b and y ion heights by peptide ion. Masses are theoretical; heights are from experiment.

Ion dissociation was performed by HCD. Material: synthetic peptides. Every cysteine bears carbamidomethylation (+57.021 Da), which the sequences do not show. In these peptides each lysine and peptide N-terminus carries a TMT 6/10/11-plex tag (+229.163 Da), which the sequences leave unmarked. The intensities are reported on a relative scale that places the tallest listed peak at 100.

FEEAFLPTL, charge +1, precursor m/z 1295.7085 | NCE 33
[
	330.20  5 y3
	377.24  8 b1
	443.29  1 y4
	506.28  13 b2
	635.32  31 b3
	706.36  63 b4
	853.43  100 b5
	966.51  46 b6
	1164.61  1 b8
]

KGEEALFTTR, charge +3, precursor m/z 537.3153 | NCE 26
[
	175.12  96 y1
	276.17  4 y2
	294.22  22 b1++
	322.73  8 b2++
	377.21  7 y3
	387.25  51 b3++
	451.77  71 b4++
	487.29  46 b5++
	524.28  16 y4
	543.83  98 b6++
	617.37  100 b7++
	637.37  12 y5
	667.89  74 b8++
	708.40  36 y6
	718.41  88 b9++
	837.45  25 y7
	966.49  8 y8
	1023.51  16 y9
]

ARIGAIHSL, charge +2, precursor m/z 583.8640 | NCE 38
[
	110.07  83 immonium H
	132.10  4 y1
	219.13  8 y2
	301.21  1 b1
	349.73  12 b5++
	356.19  27 y3
	406.27  16 b6++
	457.31  4 b2
	474.80  100 b7++
	518.32  43 b8++
	627.41  2 b4
	698.45  18 b5
	811.54  43 b6
	948.59  5 b7
]

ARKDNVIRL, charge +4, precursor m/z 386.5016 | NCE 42
[
	132.10  5 y1
	229.16  25 b2++
	272.19  5 b3+++
	288.20  86 y2
	301.21  27 b1
	310.54  100 b4+++
	348.55  34 b5+++
	381.57  3 b6+++
	401.29  39 y3
	407.79  3 b3++
	457.31  22 b2
	465.30  7 b4++
	500.36  11 y4
	522.32  10 b5++
	543.85  2 y7++
	614.40  22 y5
	729.43  5 y6
]

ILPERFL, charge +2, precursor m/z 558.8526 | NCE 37
[
	132.10  8 y1
	279.17  19 y2
	343.25  65 b1
	419.77  58 b5++
	435.27  22 y3
	456.34  100 b2
	493.31  6 b6++
	553.39  5 b3
	661.37  37 y5
	682.43  35 b4
	774.45  44 y6
]

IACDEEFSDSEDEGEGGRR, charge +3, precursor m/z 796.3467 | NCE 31
[
	175.12  21 y1
	223.14  25 y4++
	287.66  2 y5++
	316.17  33 y6++
	331.22  1 y2
	343.25  17 b1
	380.69  99 y7++
	414.29  11 b2
	438.20  21 y8++
	445.26  5 y4
	502.72  4 y9++
	546.24  100 y10++
	574.32  9 b3
	603.75  4 y11++
	631.33  4 y6
	647.27  4 y12++
	689.35  36 b4
	720.80  17 y13++
	760.37  9 y7
	785.32  10 y14++
	818.39  23 b5
	849.85  33 y15++
	875.40  3 y8
	947.43  46 b6
	987.37  9 y17++
	1004.44  2 y9
	1022.89  20 y18++
	1091.47  8 y10
	1094.50  10 b7
	1106.96  13 b18++
	1181.53  4 b8
	1293.53  3 y12
	1296.56  31 b9
	1512.64  3 b11
	1627.66  17 b12
	1756.71  2 b13
	1942.77  2 b15
]

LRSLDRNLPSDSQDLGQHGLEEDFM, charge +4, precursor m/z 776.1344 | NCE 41
[
	150.06  58 y1
	250.18  3 b2++
	297.13  18 y2
	324.20  2 b6+++
	343.25  7 b1
	407.75  12 b5++
	461.28  2 b10+++
	485.80  7 b6++
	499.36  4 b2
	499.62  33 b11+++
	528.63  6 b12+++
	542.82  11 b7++
	571.31  6 b13+++
	599.37  7 b8++
	609.66  66 b14+++
	666.36  12 b16+++
	691.41  6 b10++
	709.04  17 b17+++
	748.92  100 b11++
	754.73  10 b18+++
	773.74  24 b19+++
	792.44  7 b12++
	814.50  30 b5
	854.45  6 b21+++
	856.47  7 b13++
	897.46  5 b22+++
	913.98  76 b14++
	970.52  8 b15++
	999.03  30 b16++
	1063.06  35 b17++
]

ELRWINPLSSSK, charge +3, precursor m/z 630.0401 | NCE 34
[
	314.70  35 b3++
	359.21  24 b1
	376.28  43 y1
	407.74  13 b4++
	424.26  36 y6++
	463.31  35 y2
	464.28  15 b5++
	472.30  6 b2
	481.28  4 y7++
	521.31  77 b6++
	550.34  54 y3
	569.83  53 b7++
	626.37  43 b8++
	637.37  100 y4
	669.89  14 b9++
	713.41  3 b10++
	750.46  10 y5
	756.92  3 b11++
	765.45  11 y11++
	847.51  28 y6
	927.56  3 b5
	961.55  5 y7
]

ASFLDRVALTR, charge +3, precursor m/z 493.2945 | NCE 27
[
	175.12  23 y1
	276.17  3 y2
	301.21  2 b1
	358.23  100 y6++
	389.25  6 y3
	460.26  31 b6++
	509.80  4 b7++
	535.31  14 b3
	545.32  8 b8++
	545.82  7 y9++
	559.36  19 y5
	589.34  6 y10++
	601.86  18 b9++
	648.39  8 b4
	652.38  27 b10++
	763.42  26 b5
]

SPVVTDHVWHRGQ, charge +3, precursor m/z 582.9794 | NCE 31
[
	147.08  32 y1
	317.20  8 b1
	360.20  8 y3
	391.71  4 y6++
	460.24  45 y7++
	483.27  100 b7++
	497.26  42 y4
	513.32  13 b3
	517.75  6 y8++
	532.80  36 b8++
	568.27  8 y9++
	612.39  11 b4
	625.84  4 b9++
	683.34  92 y5
	694.37  4 b10++
	713.44  8 b5
	782.41  28 y6
	800.93  11 b12++
	828.47  62 b6
]

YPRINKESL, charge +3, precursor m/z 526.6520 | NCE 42
[
	132.10  14 y1
	219.13  14 y2
	323.70  20 b3++
	380.24  1 b4++
	393.23  100 b1
	437.26  6 b5++
	490.29  3 b2
	593.36  38 y8++
	680.41  1 b7++
	705.43  10 y4
	759.47  1 b4
	819.48  15 y5
	873.51  7 b5
	932.56  8 y6
	1185.72  2 y8
]

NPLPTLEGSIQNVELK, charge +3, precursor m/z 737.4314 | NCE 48
[
	344.21  95 b1
	376.28  45 y1
	441.27  35 b2
	489.36  34 y2
	554.35  100 b3
	618.40  31 y3
	651.40  3 b4
	717.47  9 y4
	752.45  31 b5
	831.51  8 y5
	865.53  11 b6
	994.58  4 b7
	1051.60  3 b8
	1138.63  3 b9
]